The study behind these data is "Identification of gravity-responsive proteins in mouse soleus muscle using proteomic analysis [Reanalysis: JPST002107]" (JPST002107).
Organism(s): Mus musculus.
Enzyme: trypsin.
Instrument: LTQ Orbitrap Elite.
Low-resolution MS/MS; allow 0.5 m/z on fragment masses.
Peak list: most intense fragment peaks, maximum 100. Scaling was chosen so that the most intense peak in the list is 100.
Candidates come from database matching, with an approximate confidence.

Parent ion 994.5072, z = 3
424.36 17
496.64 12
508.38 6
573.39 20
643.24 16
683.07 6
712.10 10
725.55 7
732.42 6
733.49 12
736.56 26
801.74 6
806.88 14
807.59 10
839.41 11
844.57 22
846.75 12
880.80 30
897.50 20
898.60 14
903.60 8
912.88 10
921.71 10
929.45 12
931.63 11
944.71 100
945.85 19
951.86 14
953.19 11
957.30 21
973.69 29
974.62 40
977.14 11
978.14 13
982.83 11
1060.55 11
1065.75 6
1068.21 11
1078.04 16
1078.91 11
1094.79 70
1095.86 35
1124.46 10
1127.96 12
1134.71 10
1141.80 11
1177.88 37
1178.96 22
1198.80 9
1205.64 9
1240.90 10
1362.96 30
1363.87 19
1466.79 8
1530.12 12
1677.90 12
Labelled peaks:
mz,ion
573.39,y5
736.56,y6 +Y
807.59,y7 +A
496.64,y9++ +PS
1177.88,y11 +GE
1362.96,y13 +GQ
1677.90,y16 +DSI
944.71,y18++ +PL
880.80,b7
1094.79,b9 +TL
839.41,b15++
931.63,b17++ +QG
973.69,y9-H2O
974.62,y9-NH3
733.49,b6-H2O
801.74,b14-H2O++
1095.86,b9 isotope
1178.96,y11 isotope
1363.87,y13 isotope
ID: TFKNLFETLPLDSIGQGEPSAYGNINR
ID confidence: 0.90
Modifications: none
Monoisotopic mass: 2980.4931 Da
Matched intensity: 55%
Cleavages seen: 11 of 26
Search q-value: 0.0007